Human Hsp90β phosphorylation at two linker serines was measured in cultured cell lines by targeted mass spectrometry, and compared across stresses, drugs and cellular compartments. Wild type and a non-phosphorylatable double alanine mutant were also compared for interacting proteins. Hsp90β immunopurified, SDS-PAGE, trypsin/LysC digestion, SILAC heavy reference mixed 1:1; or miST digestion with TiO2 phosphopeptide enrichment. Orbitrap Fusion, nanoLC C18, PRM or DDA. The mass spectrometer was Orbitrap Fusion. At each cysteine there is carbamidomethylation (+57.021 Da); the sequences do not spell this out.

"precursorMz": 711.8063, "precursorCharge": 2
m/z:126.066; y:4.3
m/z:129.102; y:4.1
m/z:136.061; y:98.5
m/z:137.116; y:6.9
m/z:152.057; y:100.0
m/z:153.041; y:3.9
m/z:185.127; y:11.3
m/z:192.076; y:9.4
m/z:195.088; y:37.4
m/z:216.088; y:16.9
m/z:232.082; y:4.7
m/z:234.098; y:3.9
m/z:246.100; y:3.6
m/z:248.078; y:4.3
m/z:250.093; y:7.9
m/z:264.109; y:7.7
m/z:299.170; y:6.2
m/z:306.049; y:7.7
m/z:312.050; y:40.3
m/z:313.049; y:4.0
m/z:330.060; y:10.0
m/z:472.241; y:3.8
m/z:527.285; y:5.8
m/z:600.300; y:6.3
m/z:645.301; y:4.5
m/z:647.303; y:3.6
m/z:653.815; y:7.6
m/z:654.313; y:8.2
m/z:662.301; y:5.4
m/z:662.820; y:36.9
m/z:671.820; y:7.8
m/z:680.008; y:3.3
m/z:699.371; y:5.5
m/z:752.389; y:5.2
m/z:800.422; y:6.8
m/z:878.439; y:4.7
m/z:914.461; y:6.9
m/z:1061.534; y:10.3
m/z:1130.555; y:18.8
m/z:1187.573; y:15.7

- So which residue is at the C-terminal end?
  Arginine, symbol R.

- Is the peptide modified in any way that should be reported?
  Yes, report phosphorylation on S3 and a heavy SILAC label on R12.

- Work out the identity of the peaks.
  185.127 (y1), 472.241 (y4), 600.300 (y5), 699.371 (y6), 800.422 (y7), 914.461 (y8), 1061.534 (y9), 195.088 (b2), 1130.555 (y10-98), 1187.573 (y11-98), 264.109 (b3-98), 662.820 (parent-98(2+)), 299.170 (internal-VQA)

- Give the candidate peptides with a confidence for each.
  HGS[Phospho]FNTVQASER[Label:13C(6)15N(4)] [firm, 99%]